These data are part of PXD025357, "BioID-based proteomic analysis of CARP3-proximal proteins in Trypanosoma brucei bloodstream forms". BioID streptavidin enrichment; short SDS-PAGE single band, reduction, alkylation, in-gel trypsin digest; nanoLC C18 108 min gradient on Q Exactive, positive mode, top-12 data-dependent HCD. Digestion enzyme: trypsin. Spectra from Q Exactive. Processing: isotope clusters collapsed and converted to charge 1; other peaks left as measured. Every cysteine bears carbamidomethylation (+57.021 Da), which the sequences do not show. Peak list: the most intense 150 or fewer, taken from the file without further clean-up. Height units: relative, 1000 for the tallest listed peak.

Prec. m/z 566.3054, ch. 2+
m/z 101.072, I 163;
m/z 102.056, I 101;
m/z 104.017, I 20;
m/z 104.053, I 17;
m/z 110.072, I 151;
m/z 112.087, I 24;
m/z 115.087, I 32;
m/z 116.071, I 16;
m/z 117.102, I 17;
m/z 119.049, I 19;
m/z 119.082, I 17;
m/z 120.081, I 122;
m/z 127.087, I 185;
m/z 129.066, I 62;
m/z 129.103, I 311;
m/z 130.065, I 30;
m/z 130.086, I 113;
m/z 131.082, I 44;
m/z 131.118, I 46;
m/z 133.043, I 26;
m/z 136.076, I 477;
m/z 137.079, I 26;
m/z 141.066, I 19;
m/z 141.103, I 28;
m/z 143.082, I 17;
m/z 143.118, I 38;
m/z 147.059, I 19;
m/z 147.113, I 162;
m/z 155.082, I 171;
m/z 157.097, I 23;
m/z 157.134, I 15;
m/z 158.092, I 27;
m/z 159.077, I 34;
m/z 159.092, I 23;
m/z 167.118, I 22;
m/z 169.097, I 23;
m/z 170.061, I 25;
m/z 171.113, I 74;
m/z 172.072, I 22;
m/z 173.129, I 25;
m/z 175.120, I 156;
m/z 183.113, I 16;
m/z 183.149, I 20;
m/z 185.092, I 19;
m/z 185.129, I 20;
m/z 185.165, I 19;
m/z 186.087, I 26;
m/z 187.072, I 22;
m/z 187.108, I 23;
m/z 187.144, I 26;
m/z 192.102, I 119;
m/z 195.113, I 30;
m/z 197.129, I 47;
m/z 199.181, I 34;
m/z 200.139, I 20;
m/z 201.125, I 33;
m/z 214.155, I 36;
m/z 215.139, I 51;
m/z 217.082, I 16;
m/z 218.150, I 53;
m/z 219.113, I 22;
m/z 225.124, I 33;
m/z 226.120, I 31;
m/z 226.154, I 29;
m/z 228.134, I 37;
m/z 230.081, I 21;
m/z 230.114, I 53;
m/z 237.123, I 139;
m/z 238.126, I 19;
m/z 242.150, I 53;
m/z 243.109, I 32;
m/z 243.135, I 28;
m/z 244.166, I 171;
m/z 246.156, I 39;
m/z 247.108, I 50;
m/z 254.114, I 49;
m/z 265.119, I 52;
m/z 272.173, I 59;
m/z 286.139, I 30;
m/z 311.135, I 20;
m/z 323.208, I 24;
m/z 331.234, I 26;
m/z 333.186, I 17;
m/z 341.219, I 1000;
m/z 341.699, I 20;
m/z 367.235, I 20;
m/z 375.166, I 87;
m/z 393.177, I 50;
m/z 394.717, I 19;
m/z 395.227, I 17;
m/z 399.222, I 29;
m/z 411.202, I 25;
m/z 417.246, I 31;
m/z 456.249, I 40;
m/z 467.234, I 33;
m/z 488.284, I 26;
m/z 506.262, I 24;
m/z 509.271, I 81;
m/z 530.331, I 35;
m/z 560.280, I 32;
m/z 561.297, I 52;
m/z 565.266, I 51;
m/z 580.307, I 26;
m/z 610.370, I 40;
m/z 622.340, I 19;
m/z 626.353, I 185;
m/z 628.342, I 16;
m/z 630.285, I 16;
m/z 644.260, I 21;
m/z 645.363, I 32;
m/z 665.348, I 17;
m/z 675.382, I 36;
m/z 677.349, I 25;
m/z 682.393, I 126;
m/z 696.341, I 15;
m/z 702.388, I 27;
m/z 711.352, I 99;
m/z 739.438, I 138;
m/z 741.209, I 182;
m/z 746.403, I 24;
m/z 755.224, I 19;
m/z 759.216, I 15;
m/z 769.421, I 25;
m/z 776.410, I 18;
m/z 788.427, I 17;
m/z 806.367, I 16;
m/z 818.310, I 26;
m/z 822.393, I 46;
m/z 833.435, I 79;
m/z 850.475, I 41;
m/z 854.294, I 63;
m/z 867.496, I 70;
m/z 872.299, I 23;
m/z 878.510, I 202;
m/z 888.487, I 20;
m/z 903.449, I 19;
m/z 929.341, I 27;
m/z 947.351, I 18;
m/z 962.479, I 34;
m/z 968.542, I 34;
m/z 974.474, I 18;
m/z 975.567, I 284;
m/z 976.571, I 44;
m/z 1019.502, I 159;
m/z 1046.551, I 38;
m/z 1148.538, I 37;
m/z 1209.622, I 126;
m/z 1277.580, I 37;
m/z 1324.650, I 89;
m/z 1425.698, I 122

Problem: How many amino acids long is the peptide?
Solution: Number of residues: 10.

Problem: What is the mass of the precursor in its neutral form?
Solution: Taking the proton mass 1.00728 off the m/z and then multiplying by 2 gives 1130.596 Da.

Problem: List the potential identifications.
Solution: YTQLGIDPPK
ID confidence: 99%

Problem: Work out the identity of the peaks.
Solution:
341.219,y3
136.076,immonium Y
129.103,y1-H2O
626.353,y6
244.166,y2
101.072,immonium Q
147.113,y1
237.123,a2
739.438,y7
130.086,y1-NH3
375.166,b3-H2O
867.496,y8
265.119,b2
247.108,b2-H2O
393.177,b3
850.475,y8-NH3
456.249,y4
968.542,y9
286.139,int. GID
399.222,int. LGID
226.154,y2-H2O
137.079,immonium Y isotope
506.262,b4
323.208,y3-H2O
238.126,a2 isotope

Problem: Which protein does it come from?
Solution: Proteasome regulatory ATPase subunit 1 (Tb07.22O10.570, D6XKG7), residues 207 to 216.